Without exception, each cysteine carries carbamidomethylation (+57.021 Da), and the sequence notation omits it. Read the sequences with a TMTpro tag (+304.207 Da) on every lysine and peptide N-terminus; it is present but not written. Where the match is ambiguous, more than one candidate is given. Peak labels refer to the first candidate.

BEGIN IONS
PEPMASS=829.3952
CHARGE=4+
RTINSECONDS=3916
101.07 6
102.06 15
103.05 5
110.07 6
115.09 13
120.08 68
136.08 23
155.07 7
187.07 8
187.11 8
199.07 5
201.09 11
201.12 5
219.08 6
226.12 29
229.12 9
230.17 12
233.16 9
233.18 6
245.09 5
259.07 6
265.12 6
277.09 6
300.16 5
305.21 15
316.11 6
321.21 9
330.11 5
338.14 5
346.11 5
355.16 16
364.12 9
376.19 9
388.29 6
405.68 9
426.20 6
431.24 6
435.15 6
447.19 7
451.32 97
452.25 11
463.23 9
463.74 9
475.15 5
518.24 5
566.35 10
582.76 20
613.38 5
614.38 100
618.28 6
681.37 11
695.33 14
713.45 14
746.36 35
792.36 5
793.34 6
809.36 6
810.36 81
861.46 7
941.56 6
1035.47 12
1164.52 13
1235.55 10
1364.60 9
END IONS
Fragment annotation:
- y2, 614.38
- y1, 451.32
- b4, 810.36
- imm(F), 120.08
- b4-CH4SO, 746.36
- internal PQ, 226.12
- imm(Y), 136.08
- internal PQE, 355.16
- tag ion, 305.21
- imm(E), 102.06
- y3, 713.45
- b3, 695.33
- b7, 1164.52
- b6, 1035.47
- b1, 452.25
- internal EA, 201.09
- b8, 1235.55
- internal SEM[Oxidation], 364.12
- internal FLD, 376.19
- b9, 1364.60
- internal LD, 229.12
- internal DA, 187.07
- internal M[Oxidation]ALD, 447.19
- internal EM[Oxidation], 277.09
- internal PQEA, 426.20
- internal EM[Oxidation]-H2O, 259.07
- b4-NH3, 793.34
- y5, 941.56
- internal M[Oxidation]A, 219.08
- internal SEM[Oxidation]A, 435.15
- internal DAE, 316.11
- imm(Q), 101.07
- internal SEM[Oxidation]-H2O, 346.11
- internal ALD, 300.16
- b4-H2O, 792.36
- internal LD-CO, 201.12
First choice: M[Oxidation]ENDPQEAESEM[Oxidation]ALDAEFLDVYK
Confidence: 99%
Other contenders: none close
Modifications: oxidation on M1 and oxidation on M12 | Chemical formula: C130[13C]14H222N28[15N]4O52S2 | Mass error: +0.4 ppm | Organism: Homo sapiens | Observed mass: 3313.552 Da | Residues whose order the peaks leave open: E2-N3, P5-Q6, S10-F18, L19-D20

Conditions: The sample material stems from Homo sapiens. Recorded for this sample: strain: HEK293; material: cells; fraction: 2. Enzyme: trypsin. Instrument: Q Exactive (fragmentation by HCD).